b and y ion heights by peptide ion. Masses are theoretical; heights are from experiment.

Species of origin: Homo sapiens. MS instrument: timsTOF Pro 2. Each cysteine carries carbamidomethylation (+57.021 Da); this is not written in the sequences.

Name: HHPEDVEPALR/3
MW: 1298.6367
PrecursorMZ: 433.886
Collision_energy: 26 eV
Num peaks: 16
228.650 13 y4^2+
275.125 35 b2
288.203 10 y2
308.627 17 b5^2+
359.240 6 y3
456.293 100 y4
464.740 13 y8^2+
501.220 10 b4
513.267 12 y9^2+
585.336 17 y5
616.247 29 b5
684.404 11 y6
715.316 26 b6
799.431 15 y7
844.358 12 b7
928.473 11 y8

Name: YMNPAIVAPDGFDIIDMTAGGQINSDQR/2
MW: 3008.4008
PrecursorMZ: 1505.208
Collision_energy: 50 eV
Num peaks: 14
418.204 40 y3
619.279 15 y5
690.328 7 b6
732.363 10 y6
789.396 19 b7
860.422 38 y7
860.433 19 b8
974.465 43 y9
1045.502 10 y10
1072.513 11 b10
1146.550 12 y11
1277.590 5 y12
1392.617 14 y13
1505.701 100 y14

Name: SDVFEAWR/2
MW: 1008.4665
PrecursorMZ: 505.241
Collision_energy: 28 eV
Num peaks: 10
302.135 6 b3
361.198 14 y2
432.235 29 y3
449.203 10 b4
561.278 36 y4
578.246 3 b5
649.283 4 b6
708.346 100 y5
807.415 27 y6
922.442 6 y7